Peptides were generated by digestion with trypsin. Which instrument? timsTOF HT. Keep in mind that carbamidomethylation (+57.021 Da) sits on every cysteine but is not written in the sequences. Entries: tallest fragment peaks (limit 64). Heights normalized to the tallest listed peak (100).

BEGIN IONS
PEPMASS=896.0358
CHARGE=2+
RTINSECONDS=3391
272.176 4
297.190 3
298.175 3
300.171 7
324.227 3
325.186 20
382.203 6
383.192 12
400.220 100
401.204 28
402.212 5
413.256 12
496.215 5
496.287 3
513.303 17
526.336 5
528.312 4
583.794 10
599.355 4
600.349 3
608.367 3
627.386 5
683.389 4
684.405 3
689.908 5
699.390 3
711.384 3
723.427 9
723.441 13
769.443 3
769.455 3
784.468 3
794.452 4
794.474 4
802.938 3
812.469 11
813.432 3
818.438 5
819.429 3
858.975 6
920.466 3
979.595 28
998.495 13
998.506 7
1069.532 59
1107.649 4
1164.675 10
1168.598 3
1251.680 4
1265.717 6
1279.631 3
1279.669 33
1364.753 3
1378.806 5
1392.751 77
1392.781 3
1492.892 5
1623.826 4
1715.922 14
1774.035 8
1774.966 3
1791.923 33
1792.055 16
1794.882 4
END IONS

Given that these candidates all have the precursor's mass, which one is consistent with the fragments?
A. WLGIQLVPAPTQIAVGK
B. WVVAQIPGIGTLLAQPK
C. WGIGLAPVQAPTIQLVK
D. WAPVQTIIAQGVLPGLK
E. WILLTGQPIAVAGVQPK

WILLTGQPIAVAGVQPK, choice E.

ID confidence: high, 99%
What each peak is:
979.595 y10
413.256 b3
812.469 b7
1164.675 y12
300.171 b2
1265.717 y13
627.386 b5
526.336 b4
689.908 y14 2+
1378.806 y14
1107.649 y11
599.355 y6
794.452 b7-H2O
272.176 a2
794.474 y16-NH3 2+
528.312 y5
684.405 b6
784.468 a7
769.455 y8